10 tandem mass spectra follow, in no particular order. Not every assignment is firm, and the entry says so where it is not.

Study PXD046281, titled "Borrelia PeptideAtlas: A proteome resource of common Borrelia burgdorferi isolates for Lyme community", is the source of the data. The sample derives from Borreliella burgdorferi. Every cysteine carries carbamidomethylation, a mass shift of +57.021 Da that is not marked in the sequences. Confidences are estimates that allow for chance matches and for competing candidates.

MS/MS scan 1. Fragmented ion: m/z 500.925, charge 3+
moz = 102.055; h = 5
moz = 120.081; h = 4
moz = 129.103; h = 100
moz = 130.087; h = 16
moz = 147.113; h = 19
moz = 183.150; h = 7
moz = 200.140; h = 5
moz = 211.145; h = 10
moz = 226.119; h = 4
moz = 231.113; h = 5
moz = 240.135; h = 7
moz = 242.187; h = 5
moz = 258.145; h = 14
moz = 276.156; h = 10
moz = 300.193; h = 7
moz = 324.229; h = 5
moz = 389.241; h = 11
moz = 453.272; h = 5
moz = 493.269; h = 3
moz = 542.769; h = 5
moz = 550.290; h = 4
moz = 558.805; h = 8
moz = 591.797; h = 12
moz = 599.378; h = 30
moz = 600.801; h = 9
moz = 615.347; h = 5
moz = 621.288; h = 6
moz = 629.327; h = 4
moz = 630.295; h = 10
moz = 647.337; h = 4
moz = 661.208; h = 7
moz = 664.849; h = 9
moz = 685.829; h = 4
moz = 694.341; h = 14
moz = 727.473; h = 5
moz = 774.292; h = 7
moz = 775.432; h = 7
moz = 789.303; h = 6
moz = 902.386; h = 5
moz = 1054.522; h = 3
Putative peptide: no confident match

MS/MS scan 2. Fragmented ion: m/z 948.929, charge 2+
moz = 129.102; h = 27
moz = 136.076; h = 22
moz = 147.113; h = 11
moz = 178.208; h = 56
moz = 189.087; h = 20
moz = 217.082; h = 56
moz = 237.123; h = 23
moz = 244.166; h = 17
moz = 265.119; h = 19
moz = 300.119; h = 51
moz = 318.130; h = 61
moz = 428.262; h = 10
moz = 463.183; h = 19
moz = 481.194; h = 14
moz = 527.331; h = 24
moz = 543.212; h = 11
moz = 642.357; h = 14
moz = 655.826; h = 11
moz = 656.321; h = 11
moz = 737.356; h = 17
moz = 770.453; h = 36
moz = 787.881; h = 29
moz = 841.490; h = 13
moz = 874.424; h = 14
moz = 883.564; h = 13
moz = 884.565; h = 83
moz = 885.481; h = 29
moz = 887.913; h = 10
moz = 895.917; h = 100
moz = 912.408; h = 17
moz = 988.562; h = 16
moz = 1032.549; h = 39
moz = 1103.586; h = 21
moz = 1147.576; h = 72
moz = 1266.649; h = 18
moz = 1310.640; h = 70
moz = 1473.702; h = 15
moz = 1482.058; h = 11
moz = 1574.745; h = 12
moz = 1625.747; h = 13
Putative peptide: no peptide assigned

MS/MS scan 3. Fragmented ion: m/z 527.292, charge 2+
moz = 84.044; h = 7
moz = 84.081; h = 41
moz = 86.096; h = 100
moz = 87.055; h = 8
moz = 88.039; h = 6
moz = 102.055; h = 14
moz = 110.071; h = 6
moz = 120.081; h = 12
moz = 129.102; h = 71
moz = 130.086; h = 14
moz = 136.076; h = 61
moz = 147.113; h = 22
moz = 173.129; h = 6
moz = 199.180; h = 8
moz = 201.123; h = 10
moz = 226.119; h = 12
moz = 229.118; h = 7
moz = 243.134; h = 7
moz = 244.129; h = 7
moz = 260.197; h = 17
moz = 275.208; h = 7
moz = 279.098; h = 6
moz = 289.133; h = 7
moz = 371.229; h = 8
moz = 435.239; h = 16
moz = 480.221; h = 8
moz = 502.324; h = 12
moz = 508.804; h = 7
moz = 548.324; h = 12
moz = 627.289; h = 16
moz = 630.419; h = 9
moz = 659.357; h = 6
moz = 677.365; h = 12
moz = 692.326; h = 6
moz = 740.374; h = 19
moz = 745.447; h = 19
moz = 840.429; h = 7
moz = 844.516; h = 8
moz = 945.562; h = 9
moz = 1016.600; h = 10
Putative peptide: KELT[Phospho]KNLK
How sure: almost certain
Share of listed intensity explained: 49%
Annotation:
moz = 84.044; h = 7; label = E-18 immonium
moz = 84.081; h = 41; label = K-17 immonium
moz = 86.096; h = 100; label = L/I immonium
moz = 87.055; h = 8; label = N immonium
moz = 88.039; h = 6; label = n/a
moz = 102.055; h = 14; label = E immonium
moz = 110.071; h = 6; label = n/a
moz = 120.081; h = 12; label = n/a
moz = 129.102; h = 71; label = y1-18
moz = 130.086; h = 14; label = y1-17
moz = 136.076; h = 61; label = n/a
moz = 147.113; h = 22; label = y1
moz = 173.129; h = 6; label = n/a
moz = 199.180; h = 8; label = n/a
moz = 201.123; h = 10; label = n/a
moz = 226.119; h = 12; label = n/a
moz = 229.118; h = 7; label = n/a
moz = 243.134; h = 7; label = n/a
moz = 244.129; h = 7; label = n/a
moz = 260.197; h = 17; label = y2
moz = 275.208; h = 7; label = n/a
moz = 279.098; h = 6; label = n/a
moz = 289.133; h = 7; label = n/a
moz = 371.229; h = 8; label = b3
moz = 435.239; h = 16; label = n/a
moz = 480.221; h = 8; label = n/a
moz = 502.324; h = 12; label = y4
moz = 508.804; h = 7; label = n/a
moz = 548.324; h = 12; label = n/a
moz = 627.289; h = 16; label = n/a
moz = 630.419; h = 9; label = n/a
moz = 659.357; h = 6; label = n/a
moz = 677.365; h = 12; label = n/a
moz = 692.326; h = 6; label = n/a
moz = 740.374; h = 19; label = n/a
moz = 745.447; h = 19; label = n/a
moz = 840.429; h = 7; label = n/a
moz = 844.516; h = 8; label = n/a
moz = 945.562; h = 9; label = n/a
moz = 1016.600; h = 10; label = n/a

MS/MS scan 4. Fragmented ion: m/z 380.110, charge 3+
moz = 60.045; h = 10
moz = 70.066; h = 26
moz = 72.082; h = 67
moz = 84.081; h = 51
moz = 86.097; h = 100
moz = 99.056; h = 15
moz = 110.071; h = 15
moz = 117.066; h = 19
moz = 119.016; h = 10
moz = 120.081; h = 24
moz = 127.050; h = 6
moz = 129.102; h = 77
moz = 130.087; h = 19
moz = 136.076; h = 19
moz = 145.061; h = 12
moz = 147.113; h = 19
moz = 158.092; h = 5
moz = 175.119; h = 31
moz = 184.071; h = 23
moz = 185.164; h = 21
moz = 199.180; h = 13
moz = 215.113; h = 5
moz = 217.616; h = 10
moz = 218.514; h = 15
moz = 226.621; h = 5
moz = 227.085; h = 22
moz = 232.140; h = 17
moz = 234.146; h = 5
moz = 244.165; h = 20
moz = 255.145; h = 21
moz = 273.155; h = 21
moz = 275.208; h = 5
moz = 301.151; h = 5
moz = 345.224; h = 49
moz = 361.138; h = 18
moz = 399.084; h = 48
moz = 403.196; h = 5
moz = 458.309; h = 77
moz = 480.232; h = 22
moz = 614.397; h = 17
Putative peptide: no confident match

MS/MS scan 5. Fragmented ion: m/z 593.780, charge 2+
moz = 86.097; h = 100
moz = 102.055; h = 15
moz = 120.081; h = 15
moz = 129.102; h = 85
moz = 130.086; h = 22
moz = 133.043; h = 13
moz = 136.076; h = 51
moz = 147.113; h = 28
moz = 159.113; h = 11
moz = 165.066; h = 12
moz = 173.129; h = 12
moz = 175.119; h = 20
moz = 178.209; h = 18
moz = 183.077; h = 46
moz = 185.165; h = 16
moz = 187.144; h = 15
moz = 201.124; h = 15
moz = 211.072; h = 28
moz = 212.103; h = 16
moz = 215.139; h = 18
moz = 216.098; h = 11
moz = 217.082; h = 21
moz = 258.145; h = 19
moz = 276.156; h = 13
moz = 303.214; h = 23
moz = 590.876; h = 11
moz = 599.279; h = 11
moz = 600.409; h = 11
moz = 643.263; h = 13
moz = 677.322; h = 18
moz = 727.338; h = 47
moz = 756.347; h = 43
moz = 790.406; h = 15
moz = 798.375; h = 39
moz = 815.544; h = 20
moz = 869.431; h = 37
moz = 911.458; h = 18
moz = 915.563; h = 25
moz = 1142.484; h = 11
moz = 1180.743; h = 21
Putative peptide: TESLIS[Phospho]SIEK
How sure: about even
Other possibilities: TESLISS[Phospho]IEK [about even]
Annotation, assuming the first:
moz = 86.097; h = 100; label = L/I immonium
moz = 102.055; h = 15; label = E immonium
moz = 120.081; h = 15; label = n/a
moz = 129.102; h = 85; label = y1-18
moz = 130.086; h = 22; label = y1-17
moz = 133.043; h = 13; label = n/a
moz = 136.076; h = 51; label = n/a
moz = 147.113; h = 28; label = y1
moz = 159.113; h = 11; label = n/a
moz = 165.066; h = 12; label = n/a
moz = 173.129; h = 12; label = n/a
moz = 175.119; h = 20; label = n/a
moz = 178.209; h = 18; label = n/a
moz = 183.077; h = 46; label = n/a
moz = 185.165; h = 16; label = n/a
moz = 187.144; h = 15; label = n/a
moz = 201.124; h = 15; label = n/a
moz = 211.072; h = 28; label = n/a
moz = 212.103; h = 16; label = n/a
moz = 215.139; h = 18; label = n/a
moz = 216.098; h = 11; label = n/a
moz = 217.082; h = 21; label = n/a
moz = 258.145; h = 19; label = y2-18
moz = 276.156; h = 13; label = y2
moz = 303.214; h = 23; label = n/a
moz = 590.876; h = 11; label = n/a
moz = 599.279; h = 11; label = n/a
moz = 600.409; h = 11; label = n/a
moz = 643.263; h = 13; label = y5
moz = 677.322; h = 18; label = n/a
moz = 727.338; h = 47; label = n/a
moz = 756.347; h = 43; label = y6
moz = 790.406; h = 15; label = n/a
moz = 798.375; h = 39; label = n/a
moz = 815.544; h = 20; label = n/a
moz = 869.431; h = 37; label = y7
moz = 911.458; h = 18; label = n/a
moz = 915.563; h = 25; label = n/a
moz = 1142.484; h = 11; label = n/a
moz = 1180.743; h = 21; label = n/a

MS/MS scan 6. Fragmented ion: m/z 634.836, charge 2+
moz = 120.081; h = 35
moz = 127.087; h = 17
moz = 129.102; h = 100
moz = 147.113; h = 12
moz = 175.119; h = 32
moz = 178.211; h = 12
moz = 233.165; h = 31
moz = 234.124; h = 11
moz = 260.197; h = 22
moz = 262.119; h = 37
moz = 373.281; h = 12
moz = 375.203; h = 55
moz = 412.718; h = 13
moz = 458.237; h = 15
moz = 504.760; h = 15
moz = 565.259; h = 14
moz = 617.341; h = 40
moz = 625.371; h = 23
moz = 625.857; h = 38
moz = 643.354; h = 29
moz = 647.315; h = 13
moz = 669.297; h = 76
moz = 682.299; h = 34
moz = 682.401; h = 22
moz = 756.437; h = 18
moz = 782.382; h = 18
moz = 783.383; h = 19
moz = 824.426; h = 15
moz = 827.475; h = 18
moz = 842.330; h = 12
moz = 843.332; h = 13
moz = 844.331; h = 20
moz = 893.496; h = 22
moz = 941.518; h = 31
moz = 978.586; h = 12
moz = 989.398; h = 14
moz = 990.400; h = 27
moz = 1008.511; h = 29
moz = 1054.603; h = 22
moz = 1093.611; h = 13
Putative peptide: unassigned

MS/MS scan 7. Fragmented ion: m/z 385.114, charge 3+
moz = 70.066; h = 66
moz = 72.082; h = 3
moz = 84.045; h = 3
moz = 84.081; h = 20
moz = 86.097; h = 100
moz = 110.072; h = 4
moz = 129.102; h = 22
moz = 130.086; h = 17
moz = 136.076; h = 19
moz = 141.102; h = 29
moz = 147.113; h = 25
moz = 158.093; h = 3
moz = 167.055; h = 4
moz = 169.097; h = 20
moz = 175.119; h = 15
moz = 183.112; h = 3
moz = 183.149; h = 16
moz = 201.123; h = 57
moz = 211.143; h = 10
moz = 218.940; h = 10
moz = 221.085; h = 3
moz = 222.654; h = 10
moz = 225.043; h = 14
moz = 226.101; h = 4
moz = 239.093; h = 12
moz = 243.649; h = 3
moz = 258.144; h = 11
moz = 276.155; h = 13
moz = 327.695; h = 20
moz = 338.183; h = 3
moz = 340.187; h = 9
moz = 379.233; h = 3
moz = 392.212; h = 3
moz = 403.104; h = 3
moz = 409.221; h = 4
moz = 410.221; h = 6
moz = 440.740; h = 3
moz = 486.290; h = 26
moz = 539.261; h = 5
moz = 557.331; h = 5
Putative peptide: unassigned

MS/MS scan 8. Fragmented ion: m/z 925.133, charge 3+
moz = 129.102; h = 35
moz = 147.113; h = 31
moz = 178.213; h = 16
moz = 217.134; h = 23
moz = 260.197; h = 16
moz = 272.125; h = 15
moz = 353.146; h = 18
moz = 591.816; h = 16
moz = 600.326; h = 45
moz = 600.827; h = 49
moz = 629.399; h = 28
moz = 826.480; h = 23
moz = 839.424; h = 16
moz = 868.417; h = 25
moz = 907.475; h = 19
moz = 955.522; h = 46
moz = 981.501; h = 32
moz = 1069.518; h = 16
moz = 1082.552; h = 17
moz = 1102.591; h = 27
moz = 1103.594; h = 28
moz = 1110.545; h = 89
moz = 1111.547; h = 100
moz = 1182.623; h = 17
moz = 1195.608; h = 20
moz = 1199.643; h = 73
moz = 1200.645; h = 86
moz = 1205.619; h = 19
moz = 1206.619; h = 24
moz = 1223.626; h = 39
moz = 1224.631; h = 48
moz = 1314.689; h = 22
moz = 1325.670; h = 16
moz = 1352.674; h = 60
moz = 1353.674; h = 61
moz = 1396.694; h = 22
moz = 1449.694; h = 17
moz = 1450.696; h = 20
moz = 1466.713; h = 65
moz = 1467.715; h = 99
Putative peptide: none found

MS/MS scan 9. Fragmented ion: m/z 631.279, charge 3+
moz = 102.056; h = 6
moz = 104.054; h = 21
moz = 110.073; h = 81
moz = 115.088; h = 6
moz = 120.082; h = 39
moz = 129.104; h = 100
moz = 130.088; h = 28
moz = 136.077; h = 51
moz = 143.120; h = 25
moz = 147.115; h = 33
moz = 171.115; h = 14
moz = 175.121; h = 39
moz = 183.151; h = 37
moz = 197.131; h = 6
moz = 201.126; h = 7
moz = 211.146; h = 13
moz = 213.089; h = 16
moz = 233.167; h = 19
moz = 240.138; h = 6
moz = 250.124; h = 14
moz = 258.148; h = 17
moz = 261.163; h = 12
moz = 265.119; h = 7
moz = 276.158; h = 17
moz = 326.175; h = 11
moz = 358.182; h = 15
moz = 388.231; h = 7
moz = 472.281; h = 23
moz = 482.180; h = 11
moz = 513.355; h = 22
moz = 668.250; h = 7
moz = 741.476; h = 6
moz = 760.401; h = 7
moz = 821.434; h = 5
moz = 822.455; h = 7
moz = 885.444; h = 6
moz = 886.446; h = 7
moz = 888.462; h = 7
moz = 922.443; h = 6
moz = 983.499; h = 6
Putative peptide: no peptide assigned

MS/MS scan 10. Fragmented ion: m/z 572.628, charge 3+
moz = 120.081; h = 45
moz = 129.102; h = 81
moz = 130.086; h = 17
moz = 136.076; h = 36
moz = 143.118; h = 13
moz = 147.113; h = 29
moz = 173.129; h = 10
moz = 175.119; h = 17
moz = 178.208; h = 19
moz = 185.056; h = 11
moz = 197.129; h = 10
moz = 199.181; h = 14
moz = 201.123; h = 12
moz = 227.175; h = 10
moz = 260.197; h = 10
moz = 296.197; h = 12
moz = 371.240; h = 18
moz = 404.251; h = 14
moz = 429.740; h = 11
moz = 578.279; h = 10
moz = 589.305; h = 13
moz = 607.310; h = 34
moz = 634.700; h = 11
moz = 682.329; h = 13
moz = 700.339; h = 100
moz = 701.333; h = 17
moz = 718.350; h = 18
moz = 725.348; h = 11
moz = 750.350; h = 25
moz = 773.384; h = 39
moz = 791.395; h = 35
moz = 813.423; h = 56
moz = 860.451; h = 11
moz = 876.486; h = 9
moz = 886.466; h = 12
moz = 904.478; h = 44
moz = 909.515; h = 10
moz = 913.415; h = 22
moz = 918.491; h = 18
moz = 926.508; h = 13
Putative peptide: unassigned